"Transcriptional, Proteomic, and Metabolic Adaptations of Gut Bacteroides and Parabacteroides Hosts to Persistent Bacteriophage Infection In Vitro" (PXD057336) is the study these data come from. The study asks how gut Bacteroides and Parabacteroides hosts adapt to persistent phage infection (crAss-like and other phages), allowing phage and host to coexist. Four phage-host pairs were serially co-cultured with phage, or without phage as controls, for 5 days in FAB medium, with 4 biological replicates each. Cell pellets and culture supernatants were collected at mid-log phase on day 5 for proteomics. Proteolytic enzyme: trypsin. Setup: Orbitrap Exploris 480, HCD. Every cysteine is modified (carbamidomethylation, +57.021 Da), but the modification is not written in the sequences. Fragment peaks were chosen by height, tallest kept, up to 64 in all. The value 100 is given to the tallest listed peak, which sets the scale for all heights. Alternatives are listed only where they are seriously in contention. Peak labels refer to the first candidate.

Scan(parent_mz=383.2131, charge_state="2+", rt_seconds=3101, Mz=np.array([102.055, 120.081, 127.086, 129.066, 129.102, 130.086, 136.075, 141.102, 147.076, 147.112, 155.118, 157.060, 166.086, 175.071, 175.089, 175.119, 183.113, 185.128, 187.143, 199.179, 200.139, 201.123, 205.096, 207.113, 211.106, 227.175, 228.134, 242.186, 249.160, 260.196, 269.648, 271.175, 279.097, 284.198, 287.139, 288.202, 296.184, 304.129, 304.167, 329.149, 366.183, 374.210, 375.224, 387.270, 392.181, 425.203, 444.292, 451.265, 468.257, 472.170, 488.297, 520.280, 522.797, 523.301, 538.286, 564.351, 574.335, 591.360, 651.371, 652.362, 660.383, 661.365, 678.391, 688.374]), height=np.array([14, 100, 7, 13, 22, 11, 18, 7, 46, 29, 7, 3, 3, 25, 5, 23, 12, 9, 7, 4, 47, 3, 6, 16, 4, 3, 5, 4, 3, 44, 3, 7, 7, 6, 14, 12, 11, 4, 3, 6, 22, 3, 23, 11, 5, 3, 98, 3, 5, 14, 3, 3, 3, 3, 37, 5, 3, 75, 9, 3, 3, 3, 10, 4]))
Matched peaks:
- imm F, 120.081
- y4+, 444.292
- y5+, 591.360
- a2+, 147.076
- b2+, 175.071
- y1+, 175.119
- y2+, 288.202
- y3+, 387.270
- y5++, 296.184
- y6+, 678.391
- y2-NH3+, 271.175
- internal-FG, 205.096
- b3-H2O+, 304.129
- y6-H2O+, 660.383
- y6-NH3+, 661.365
- y5-NH3+, 574.335
- parent-H2O++, 374.210
- b2-H2O+, 157.060
- internal-FGV, 304.167
Possible peptides:
* SSFGVLR 0.90
Chemical formula: C34H56N10O10
Precursor error: -8.4 ppm
Intensity explained: 48%
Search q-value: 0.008
Stretches of unproven order: none